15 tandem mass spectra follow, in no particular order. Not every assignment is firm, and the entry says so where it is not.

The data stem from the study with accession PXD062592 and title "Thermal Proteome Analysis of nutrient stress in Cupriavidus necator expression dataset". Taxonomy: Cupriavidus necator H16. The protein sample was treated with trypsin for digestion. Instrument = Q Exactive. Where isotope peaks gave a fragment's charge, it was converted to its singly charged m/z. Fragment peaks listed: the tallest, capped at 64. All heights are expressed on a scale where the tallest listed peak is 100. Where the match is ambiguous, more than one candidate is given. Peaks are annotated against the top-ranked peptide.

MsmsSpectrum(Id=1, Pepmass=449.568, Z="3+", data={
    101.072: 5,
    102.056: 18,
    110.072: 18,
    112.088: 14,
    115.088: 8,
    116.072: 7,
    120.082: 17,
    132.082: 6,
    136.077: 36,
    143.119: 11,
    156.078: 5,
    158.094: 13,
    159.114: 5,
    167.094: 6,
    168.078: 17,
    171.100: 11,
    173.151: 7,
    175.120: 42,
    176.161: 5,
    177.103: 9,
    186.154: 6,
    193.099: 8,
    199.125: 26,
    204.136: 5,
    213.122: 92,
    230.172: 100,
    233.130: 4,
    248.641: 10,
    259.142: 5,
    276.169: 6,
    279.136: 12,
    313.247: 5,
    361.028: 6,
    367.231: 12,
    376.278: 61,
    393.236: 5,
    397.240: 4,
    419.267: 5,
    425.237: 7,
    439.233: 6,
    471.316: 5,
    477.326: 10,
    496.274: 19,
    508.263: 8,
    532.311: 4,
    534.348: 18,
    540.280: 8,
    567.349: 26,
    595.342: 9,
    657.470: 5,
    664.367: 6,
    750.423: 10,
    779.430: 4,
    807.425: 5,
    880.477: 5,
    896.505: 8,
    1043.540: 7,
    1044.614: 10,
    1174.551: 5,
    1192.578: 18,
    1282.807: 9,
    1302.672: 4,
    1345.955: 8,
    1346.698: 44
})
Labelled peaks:
  175.120 y(1) +R
  276.169 y(2) +T
  439.233 y(3) +Y
  540.280 y(4) +T
  393.236 b(1) +(tmt)-Y
  807.425 b(4) +REE
  158.094 y(1)-NH3
  259.142 y(2)-NH3
  532.311 b(2)-NH3
  779.430 a(4)
  1346.698 p
  102.056 immonium E
  112.088 immonium R-NH3
  136.077 immonium Y
  230.172 whole tag
ID: (tmt)-YREETYTR
Conf.: 0.90

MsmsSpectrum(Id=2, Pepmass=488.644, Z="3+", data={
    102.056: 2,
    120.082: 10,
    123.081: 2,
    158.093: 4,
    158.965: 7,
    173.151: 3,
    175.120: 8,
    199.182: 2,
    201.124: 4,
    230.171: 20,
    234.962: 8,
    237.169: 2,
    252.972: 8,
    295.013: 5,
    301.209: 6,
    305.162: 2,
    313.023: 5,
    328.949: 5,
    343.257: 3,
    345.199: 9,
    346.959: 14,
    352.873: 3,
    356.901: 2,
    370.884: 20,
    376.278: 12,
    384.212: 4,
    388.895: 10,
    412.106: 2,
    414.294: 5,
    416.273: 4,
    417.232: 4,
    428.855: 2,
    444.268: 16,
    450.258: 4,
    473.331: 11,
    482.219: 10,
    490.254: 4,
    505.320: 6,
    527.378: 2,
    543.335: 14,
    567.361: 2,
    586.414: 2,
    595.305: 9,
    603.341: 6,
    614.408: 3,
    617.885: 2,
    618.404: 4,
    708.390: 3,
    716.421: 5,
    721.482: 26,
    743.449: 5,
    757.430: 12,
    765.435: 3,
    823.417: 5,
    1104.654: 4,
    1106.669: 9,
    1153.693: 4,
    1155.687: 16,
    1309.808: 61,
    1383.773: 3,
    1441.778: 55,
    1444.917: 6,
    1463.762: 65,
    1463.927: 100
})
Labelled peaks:
  376.278 y(1) +K(tmt)
  473.331 y(2) +P
  237.169 y(2)++
  586.414 y(3) +L
  301.209 b(1) +(tmt)-A
  414.294 b(2) +I
  527.378 b(3) +L
  614.408 b(4) +S
  765.435 b(5) +E(na)
  1463.927 p
  230.171 whole tag
ID: (tmt)-AILSEILPK(tmt) plus a sodium ion in place of a proton (+21.982 Da), site not determined
Conf.: 0.40

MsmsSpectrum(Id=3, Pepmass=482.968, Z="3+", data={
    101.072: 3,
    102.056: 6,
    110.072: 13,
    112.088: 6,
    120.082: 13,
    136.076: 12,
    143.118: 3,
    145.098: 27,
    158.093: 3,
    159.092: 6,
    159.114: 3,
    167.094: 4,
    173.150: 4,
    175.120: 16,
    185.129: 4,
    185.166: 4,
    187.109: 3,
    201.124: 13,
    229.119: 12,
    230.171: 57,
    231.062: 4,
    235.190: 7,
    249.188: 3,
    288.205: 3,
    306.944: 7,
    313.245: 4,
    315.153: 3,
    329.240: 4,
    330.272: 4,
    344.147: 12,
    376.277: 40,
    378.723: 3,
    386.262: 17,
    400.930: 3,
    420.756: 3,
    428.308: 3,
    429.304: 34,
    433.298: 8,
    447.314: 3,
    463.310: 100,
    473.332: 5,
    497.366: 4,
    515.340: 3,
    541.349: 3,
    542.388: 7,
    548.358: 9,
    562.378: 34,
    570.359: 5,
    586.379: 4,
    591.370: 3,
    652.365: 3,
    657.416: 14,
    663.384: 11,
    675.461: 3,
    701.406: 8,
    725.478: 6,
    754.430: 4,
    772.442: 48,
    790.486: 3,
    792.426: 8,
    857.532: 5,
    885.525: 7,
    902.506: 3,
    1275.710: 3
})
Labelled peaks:
  376.277 y(1) +K(tmt)
  463.310 y(2) +S
  562.378 y(3) +V
  675.461 y(4) +L
  790.486 y(5) +D
  429.304 b(2) +AK(tmt)
  542.388 b(3) +L
  657.416 b(4) +D
  772.442 b(5) +D
  885.525 b(6) +L
  754.430 b(5)-H2O
  857.532 a(6)
  159.114 internal VS-CO
  187.109 internal VS
  201.124 internal LD-CO
  229.119 internal LD
  231.062 internal DD
  344.147 internal LDD
  586.379 internal K(tmt)LD
  701.406 internal K(tmt)LDD
  230.171 whole tag
ID: AK(tmt)LDDLVSK(tmt)
Conf.: 0.99

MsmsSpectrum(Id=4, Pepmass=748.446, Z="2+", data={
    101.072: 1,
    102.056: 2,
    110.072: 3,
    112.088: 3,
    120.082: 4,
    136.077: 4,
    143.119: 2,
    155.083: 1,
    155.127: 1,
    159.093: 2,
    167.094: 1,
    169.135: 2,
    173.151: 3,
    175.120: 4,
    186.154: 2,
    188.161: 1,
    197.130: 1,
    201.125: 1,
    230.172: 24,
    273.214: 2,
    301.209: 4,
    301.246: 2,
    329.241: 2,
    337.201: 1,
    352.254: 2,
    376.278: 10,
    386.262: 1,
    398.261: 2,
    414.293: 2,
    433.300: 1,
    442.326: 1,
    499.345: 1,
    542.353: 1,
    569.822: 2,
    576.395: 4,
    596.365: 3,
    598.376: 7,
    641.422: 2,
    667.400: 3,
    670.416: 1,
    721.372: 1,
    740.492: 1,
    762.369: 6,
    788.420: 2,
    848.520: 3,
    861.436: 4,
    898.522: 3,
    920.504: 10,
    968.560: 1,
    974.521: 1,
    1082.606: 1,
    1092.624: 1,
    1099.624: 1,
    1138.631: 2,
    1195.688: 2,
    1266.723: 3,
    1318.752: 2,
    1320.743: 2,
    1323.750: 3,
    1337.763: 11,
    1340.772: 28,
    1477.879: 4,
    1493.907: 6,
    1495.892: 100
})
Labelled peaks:
  376.278 y(1) +K(tmt)
  576.395 y(3) +SI
  968.560 y(7)
  1082.606 y(8) +N
  1195.688 y(9) +L
  301.209 b(1) +(tmt)-A
  414.293 b(2) +L
  670.416 b(5) +NAA
  920.504 b(7) +LD(na)
  273.214 a(1)
  1495.892 p
  230.172 whole tag
ID: (tmt)-ALNAALDSIK(tmt) plus a sodium ion in place of a proton (+21.982 Da), site not determined
Conf.: 0.40

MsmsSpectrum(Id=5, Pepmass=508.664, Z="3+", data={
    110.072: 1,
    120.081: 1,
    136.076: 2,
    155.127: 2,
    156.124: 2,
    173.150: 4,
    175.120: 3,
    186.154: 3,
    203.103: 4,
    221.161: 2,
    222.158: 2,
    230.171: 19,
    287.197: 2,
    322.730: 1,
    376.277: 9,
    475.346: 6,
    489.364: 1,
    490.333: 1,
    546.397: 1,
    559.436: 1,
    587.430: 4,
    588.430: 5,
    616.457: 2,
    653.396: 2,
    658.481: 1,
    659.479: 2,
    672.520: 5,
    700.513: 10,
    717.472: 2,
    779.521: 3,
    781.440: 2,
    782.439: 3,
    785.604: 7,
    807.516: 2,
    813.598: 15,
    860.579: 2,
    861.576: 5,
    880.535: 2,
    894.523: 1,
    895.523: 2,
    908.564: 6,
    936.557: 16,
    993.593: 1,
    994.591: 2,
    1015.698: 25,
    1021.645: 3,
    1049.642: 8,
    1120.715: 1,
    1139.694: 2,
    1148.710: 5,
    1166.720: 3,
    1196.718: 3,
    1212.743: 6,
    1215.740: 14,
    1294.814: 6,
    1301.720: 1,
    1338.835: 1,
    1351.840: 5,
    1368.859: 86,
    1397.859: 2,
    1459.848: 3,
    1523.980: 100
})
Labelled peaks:
  376.277 y(1) +K(tmt)
  475.346 y(2) +V
  588.430 y(3) +I
  717.472 y(4) +E
  880.535 y(5) +Y
  322.730 b(2)++ +(tmt)-GK(tmt)
  807.516 b(3) +Y
  936.557 b(4) +E
  1049.642 b(5) +I
  1148.710 b(6) +V
  616.457 a(2)
  779.521 a(3)
  908.564 a(4)
  1021.645 a(5)
  1120.715 a(6)
  1523.980 p
  136.076 immonium Y
  230.171 whole tag
ID: (tmt)-GK(tmt)YEIVK(tmt)
Conf.: 0.90

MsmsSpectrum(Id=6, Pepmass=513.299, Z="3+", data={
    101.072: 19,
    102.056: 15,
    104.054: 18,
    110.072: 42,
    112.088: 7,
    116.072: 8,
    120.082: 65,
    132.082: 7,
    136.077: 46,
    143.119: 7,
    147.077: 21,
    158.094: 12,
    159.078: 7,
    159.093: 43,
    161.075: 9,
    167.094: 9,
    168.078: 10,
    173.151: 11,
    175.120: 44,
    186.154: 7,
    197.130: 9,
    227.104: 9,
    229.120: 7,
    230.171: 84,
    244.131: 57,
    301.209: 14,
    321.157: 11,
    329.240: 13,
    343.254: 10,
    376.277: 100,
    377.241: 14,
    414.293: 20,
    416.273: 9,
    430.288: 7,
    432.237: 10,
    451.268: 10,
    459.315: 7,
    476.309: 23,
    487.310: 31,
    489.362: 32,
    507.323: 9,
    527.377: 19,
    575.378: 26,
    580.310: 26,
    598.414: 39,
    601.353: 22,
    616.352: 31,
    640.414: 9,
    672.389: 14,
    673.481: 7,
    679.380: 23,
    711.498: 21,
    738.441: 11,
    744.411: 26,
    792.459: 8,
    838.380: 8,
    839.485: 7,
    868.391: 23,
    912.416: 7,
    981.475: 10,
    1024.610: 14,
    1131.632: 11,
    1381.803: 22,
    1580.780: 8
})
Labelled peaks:
  175.120 y(1) +R
  451.268 y(3) +IY
  580.310 y(4) +E
  679.380 y(5) +V
  792.459 y(6) +I
  329.240 b(1) +(tmt)-V
  416.273 b(2) +S
  487.310 b(3) +A
  616.352 b(4) +E
  744.411 b(5) +Q
  158.094 y(1)-NH3
  321.157 y(2)-NH3
  839.485 b(6)-H2O
  459.315 a(3)
  101.072 immonium Q
  102.056 immonium E
  112.088 immonium R-NH3
  136.077 immonium Y
  230.171 whole tag
ID: (tmt)-VSAEQIVEIYR as its M+2 isotope
Conf.: 0.90

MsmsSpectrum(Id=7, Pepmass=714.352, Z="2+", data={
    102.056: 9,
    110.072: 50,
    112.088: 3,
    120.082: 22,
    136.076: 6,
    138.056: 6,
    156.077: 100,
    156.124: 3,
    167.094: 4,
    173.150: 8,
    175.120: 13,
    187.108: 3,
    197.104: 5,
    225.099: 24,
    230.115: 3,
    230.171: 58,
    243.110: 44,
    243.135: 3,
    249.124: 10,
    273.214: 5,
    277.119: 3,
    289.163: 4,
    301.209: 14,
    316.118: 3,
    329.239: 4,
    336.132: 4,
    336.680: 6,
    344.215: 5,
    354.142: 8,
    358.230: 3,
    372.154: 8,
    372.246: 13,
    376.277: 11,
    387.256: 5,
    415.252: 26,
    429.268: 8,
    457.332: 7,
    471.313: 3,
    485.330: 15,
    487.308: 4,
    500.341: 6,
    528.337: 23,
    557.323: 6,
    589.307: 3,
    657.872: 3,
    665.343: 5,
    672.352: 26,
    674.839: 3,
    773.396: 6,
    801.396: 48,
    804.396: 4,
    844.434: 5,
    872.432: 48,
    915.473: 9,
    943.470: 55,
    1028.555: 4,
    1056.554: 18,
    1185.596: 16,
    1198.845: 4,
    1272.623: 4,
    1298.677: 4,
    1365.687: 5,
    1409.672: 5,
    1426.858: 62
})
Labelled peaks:
  156.077 y(1) +H
  243.110 y(2) +S
  372.154 y(3) +E
  301.209 b(1) +(tmt)-A
  429.268 b(2) +Q
  557.323 b(3) +Q
  672.352 b(4) +D
  801.396 b(5) +E
  872.432 b(6) +A
  943.470 b(7) +A
  1056.554 b(8) +L
  1185.596 b(9) +E
  1272.623 b(10) +S
  225.099 y(2)-H2O
  354.142 y(3)-H2O
  273.214 a(1)
  773.396 a(5)
  844.434 a(6)
  915.473 a(7)
  1028.555 a(8)
  243.135 internal LE
  102.056 immonium E
  110.072 immonium H
  230.171 whole tag
ID: (tmt)-AQQDEAALESH
Conf.: 0.99

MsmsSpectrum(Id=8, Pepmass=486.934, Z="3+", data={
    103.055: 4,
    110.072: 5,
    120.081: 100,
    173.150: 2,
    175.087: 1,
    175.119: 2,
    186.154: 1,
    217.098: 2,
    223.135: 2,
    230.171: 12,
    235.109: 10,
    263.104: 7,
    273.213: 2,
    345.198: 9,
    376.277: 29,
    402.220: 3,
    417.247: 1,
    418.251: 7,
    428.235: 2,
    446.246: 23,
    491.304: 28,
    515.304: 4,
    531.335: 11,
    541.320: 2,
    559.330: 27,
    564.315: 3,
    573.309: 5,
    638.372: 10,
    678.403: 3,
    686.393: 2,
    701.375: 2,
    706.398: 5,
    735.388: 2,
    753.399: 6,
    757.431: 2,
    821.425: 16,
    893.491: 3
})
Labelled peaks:
  376.277 y(1) +K(tmt)
  491.304 y(2) +D
  638.372 y(3) +F
  753.399 y(4) +D
  345.198 b(1) +(tmt)-D
  446.246 b(2) +T
  559.330 b(3) +L
  706.398 b(4) +F
  821.425 b(5) +D
  735.388 y(4)-H2O
  428.235 b(2)-H2O
  541.320 b(3)-H2O
  418.251 a(2)
  531.335 a(3)
  678.403 a(4)
  235.109 internal FD-CO
  263.104 internal FD
  120.081 immonium F
  230.171 whole tag
ID: (tmt)-DTLFDFDK(tmt)
Conf.: 0.99

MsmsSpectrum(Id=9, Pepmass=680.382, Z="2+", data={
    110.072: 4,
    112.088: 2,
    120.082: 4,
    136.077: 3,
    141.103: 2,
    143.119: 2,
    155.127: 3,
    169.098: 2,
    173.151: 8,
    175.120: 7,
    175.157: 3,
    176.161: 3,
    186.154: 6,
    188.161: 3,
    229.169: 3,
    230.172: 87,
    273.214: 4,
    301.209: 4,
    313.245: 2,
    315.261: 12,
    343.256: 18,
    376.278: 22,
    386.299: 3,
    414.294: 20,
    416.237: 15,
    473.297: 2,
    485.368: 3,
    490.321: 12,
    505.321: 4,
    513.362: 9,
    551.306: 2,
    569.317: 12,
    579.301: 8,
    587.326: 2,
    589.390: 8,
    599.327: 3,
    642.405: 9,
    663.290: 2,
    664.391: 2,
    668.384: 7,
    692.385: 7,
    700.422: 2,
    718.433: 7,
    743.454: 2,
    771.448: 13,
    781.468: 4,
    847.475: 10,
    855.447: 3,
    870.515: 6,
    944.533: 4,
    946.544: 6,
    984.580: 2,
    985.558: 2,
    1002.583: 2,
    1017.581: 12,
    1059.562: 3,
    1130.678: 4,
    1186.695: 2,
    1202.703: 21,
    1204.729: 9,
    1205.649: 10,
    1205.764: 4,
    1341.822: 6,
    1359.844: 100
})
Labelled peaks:
  376.278 y(1) +K(tmt)
  505.321 y(2) +E
  668.384 y(3) +Y
  781.468 y(4) +I
  944.533 y(5) +Y
  1059.562 y(6) +D
  301.209 b(1) +(tmt)-A
  416.237 b(2) +D
  579.301 b(3) +Y
  692.385 b(4) +I
  855.447 b(5) +Y
  273.214 a(1)
  551.306 a(3)
  664.391 a(4)
  136.077 immonium Y
  230.172 whole tag
ID: (tmt)-ADYIYEK(tmt)
Conf.: 0.99

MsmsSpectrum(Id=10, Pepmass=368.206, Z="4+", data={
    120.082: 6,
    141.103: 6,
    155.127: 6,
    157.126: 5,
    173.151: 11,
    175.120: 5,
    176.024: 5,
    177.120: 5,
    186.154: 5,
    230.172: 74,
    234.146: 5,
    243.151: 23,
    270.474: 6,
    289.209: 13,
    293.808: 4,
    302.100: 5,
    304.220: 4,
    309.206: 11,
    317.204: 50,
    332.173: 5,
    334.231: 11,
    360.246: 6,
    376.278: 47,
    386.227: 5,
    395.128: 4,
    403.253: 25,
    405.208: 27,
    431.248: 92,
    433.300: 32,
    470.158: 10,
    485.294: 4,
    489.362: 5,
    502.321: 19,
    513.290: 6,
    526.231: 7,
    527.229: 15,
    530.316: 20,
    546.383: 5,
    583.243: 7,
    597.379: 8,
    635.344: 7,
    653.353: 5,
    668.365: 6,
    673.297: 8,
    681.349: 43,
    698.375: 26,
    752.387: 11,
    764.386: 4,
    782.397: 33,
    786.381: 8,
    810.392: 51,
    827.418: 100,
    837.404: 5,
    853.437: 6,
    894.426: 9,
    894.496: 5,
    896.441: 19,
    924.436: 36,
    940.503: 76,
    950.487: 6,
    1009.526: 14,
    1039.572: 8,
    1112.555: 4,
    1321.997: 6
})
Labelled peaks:
  376.278 y(1) +K(tmt)
  433.300 y(2) +G
  546.383 y(3) +L
  827.418 y(5) +E(ca)N
  940.503 y(6) +I
  1039.572 y(7) +V
  317.204 b(1) +(tmt)-S
  431.248 b(2) +N
  530.316 b(3) +V
  810.392 b(5) +IE(ca)
  924.436 b(6) +N
  405.208 y(5)-H2O++
  513.290 b(3)-NH3
  289.209 a(1)
  403.253 a(2)
  502.321 a(3)
  782.397 a(5)
  896.441 a(6)
  395.128 internal IE(ca)N
  230.172 whole tag
ID: (tmt)-SNVIENLGK(tmt) and a calcium ion in place of two protons (+37.947 Da), position not fixed by the fragments
Conf.: 0.90

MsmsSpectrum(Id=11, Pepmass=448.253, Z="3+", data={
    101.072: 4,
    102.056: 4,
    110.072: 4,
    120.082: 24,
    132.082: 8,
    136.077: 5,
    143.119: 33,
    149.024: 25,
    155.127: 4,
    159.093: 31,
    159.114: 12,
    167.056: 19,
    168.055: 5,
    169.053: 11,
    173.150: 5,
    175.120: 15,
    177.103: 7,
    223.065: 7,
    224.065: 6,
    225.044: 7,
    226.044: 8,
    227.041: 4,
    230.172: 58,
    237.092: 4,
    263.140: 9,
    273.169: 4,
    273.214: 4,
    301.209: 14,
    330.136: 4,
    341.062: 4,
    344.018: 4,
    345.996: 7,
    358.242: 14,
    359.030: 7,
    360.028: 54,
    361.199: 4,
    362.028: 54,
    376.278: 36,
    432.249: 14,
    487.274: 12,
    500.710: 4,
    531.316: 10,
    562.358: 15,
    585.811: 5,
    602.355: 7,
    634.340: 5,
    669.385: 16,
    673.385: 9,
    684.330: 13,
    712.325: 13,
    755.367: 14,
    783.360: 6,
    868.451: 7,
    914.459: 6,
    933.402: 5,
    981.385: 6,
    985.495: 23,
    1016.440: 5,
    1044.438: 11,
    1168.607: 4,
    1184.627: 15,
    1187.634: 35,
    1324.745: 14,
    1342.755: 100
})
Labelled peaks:
  376.278 y(1) +K(tmt)
  301.209 b(1) +(tmt)-A
  432.249 b(2) +M
  712.325 b(4) +LE(ca)
  783.360 b(5) +A
  273.214 a(1)
  684.330 a(4)
  755.367 a(5)
  1342.755 p
  230.172 whole tag
ID: (tmt)-AMLEALAK(tmt), carrying a calcium ion in place of two protons (+37.947 Da) at an undetermined site
Conf.: 0.40

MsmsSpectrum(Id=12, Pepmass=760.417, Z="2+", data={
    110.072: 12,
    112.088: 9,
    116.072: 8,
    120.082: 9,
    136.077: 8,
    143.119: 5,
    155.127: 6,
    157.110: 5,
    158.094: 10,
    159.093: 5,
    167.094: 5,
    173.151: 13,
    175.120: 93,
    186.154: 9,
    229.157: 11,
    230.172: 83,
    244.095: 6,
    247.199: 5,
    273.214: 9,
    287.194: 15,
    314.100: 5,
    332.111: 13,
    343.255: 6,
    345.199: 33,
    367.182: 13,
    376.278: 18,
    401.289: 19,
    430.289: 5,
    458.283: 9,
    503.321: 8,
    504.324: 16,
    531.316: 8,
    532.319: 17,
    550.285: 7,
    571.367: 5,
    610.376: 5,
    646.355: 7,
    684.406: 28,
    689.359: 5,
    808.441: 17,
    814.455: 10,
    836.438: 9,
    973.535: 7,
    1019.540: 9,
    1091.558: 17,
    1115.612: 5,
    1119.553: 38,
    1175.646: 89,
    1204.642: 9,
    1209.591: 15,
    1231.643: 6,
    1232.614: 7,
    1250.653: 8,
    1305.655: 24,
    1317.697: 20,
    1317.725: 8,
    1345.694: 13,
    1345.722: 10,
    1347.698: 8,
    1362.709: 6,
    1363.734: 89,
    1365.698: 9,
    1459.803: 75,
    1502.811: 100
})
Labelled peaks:
  175.120 y(1) +R
  401.289 y(3) +IL
  684.406 y(6) +GPE
  1175.646 y(10)
  345.199 b(1) +(tmt)-D
  458.283 b(2) +I
  571.367 b(3) +L
  836.438 b(5) +NE(na)
  1119.553 b(8) +GPE
  1345.722 b(10) +IL
  157.110 y(1)-H2O
  158.094 y(1)-NH3
  430.289 a(2)
  808.441 a(5)
  1091.558 a(8)
  1317.725 a(10)
  112.088 immonium R-NH3
  230.172 whole tag
ID: (tmt)-DILNEGPEILR with a sodium ion in place of a proton (+21.982 Da); the site is not settled
Conf.: 0.90

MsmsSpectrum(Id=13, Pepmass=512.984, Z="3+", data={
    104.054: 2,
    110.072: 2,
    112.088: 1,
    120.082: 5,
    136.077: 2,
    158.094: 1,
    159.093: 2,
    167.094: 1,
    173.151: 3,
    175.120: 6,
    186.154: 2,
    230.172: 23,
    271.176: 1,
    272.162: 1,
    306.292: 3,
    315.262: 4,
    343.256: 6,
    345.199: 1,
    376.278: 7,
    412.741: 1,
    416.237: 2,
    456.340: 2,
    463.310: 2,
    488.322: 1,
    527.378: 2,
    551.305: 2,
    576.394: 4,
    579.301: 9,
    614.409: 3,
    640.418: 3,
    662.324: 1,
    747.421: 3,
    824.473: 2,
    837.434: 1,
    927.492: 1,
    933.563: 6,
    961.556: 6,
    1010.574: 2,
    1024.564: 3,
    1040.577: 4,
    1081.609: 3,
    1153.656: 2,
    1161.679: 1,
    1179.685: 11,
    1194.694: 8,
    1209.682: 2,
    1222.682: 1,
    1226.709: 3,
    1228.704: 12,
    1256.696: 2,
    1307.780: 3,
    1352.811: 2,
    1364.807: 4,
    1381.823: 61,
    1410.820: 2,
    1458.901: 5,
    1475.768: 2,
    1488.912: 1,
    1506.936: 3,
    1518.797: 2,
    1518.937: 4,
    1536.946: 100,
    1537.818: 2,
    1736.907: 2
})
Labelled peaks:
  376.278 y(1) +K(tmt)
  463.310 y(2) +S
  576.394 y(3) +I
  824.473 y(5) +PE(na)
  412.741 y(5)++
  1010.574 y(7) +SV
  1081.609 y(8) +A
  1194.694 y(9) +I
  343.256 b(1) +(tmt)-I
  456.340 b(2) +I
  527.378 b(3) +A
  614.409 b(4) +S
  961.556 b(7) +VPE(na)
  1161.679 b(9) +IS
  315.262 a(1)
  933.563 a(7)
  1536.946 p
  230.172 whole tag
ID: (tmt)-IIASVPEISK(tmt) and a sodium ion in place of a proton (+21.982 Da), position not fixed by the fragments
Conf.: 0.40

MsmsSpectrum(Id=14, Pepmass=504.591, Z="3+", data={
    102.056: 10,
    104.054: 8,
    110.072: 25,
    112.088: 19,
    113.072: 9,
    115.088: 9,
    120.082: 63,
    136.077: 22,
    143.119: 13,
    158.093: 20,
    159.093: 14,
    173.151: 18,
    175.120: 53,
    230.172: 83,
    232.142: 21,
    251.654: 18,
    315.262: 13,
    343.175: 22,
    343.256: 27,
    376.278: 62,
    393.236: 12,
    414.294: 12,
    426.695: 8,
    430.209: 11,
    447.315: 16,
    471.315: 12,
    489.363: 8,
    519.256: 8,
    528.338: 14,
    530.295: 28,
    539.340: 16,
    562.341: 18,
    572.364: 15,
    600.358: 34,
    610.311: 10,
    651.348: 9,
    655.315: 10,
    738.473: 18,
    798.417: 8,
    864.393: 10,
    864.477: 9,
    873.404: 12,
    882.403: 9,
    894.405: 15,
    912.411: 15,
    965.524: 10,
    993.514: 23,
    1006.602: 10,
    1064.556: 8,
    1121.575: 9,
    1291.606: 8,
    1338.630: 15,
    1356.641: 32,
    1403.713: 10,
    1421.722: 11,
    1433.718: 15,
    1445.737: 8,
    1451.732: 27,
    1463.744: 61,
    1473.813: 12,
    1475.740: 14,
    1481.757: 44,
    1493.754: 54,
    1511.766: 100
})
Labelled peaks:
  175.120 y(1) +R
  232.142 y(2) +G
  519.256 y(5) +ASE
  912.411 y(8) +LLE(ca)
  343.256 b(1) +(tmt)-L
  414.294 b(2) +A
  471.315 b(3) +G
  600.358 b(4) +E
  993.514 b(7) +LLE(ca)
  1064.556 b(8) +A
  158.093 y(1)-NH3
  343.175 y(3)-H2O
  430.209 y(4)-H2O
  894.405 y(8)-H2O
  315.262 a(1)
  572.364 a(4)
  965.524 a(7)
  1511.766 p
  102.056 immonium E
  112.088 immonium R-NH3
  230.172 whole tag
ID: (tmt)-LAGELLEASEGR and a calcium ion in place of two protons (+37.947 Da), position not fixed by the fragments
Conf.: 0.90

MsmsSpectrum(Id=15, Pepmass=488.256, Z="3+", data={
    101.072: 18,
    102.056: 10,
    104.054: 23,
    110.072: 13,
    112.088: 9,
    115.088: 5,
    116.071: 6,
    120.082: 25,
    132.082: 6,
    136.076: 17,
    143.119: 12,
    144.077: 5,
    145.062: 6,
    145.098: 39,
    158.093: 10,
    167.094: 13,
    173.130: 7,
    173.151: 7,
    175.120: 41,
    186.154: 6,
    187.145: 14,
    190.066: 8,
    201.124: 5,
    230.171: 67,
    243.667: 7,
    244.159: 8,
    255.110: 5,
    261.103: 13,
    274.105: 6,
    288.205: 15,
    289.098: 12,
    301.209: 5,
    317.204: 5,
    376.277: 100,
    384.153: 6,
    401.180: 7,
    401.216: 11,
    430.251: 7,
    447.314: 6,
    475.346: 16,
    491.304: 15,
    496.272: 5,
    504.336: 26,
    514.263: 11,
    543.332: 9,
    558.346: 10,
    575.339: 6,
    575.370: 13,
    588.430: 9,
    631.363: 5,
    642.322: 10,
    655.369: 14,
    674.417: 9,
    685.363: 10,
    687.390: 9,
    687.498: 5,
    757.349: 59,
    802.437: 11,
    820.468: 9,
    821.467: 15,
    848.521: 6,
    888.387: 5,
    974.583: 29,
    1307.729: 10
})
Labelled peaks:
  376.277 y(1) +K(tmt)
  504.336 y(2) +Q
  575.370 y(3) +A
  401.180 b(3) +DRE
  514.263 b(4) +L
  642.322 b(5) +Q
  757.349 b(6) +D
  888.387 b(7) +M
  244.159 y(2)-NH3++
  558.346 y(3)-NH3
  255.110 b(2)-NH3
  384.153 b(3)-NH3
  101.072 immonium Q
  102.056 immonium E
  104.054 immonium M
  112.088 immonium R-NH3
  230.171 whole tag
ID: DRELQDMAQK(tmt)
Conf.: 0.99